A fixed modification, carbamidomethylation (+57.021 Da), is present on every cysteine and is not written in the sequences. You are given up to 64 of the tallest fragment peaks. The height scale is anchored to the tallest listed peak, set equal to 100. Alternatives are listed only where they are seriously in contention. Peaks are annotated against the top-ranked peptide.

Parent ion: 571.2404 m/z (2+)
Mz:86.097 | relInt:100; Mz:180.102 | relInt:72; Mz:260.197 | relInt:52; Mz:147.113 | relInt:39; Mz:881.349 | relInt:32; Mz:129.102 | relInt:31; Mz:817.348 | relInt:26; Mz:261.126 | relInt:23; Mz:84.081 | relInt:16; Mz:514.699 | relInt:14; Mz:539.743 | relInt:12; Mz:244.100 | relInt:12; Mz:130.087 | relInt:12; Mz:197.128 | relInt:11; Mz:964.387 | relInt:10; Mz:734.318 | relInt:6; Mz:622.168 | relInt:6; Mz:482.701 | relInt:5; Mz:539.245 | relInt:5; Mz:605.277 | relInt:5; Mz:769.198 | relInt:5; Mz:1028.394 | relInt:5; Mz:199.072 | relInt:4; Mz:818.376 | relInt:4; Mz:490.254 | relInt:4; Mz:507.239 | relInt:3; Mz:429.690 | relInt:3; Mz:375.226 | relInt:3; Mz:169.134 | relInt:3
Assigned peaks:
84.081 → Imm-K-NH3
86.097 → Imm-L/I
129.102 → y1-H2O
130.087 → y1-NH3
147.113 → y1
197.128 → b2-CH4SO
260.197 → y2
261.126 → b2
375.226 → y3
482.701 → y8-CH4SO++
490.254 → y4
514.699 → y8++
539.245 → parent-CH4SO++
605.277 → y5
734.318 → y6
881.349 → y7
964.387 → y8-CH4SO
1028.394 → y8
Best match: IM(+15.99)M(+15.99)EDDDIK
Conf.: very high
Modifications: oxidation on M2 and oxidation on M3
Elemental formula: C45H76N10O20S2
Calculated mass: 1140.4679 Da
Explained intensity: 71%
Backbone bonds with an ion: 8 of 8
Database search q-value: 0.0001

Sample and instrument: Sample details: organism: Thalassiosira pseudonana; strain: CCMP1335; material: whole cells; treatment: zinc added (no cobalt); time: log phase; medium: EDTA-buffered trace metal seawater medium. Proteins were digested with trypsin. Spectrometer: Q Exactive.